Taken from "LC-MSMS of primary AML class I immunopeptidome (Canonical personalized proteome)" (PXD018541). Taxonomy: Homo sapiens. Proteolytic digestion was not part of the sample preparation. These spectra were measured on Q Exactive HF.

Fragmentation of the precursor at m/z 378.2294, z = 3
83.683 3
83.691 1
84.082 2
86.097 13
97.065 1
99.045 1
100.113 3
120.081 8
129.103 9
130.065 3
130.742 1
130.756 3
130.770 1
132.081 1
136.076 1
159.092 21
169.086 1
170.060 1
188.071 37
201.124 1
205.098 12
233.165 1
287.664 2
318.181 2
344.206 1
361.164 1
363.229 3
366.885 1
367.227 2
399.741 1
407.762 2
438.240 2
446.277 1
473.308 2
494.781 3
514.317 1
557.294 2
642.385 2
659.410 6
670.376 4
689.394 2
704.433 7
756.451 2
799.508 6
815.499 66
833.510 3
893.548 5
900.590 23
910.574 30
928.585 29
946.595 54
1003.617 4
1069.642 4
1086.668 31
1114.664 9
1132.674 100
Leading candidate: RRFNIKLW 99%
Elemental formula: C54H85N17O10
Calculated mass: 1131.6665 Da
Matched intensity: 59%
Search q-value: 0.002
Source protein: Serine/threonine-protein phosphatase PP1-beta catalytic subunit (PPP1CB, P62140)
Position in protein: 141-148
Protein's organism: Homo sapiens
Neutral mass: 1131.666 Da
Order not shown by the fragments: R1-N4
Assigned peaks:
ion	m/z
parent+	1132.674
b6+	815.499
b7-H2O+	910.574
b7+	928.585
a7+	900.590
imm(W)	159.092
imm(L/I)	86.097
y1+	205.098
imm(F)	120.081
b5-NH3+	670.376
b4++	287.664
b4-NH3+	557.294
imm(K-NH3)	84.082
y2+	318.181
b5++	344.206
b6-NH3++	399.741
y3+	446.277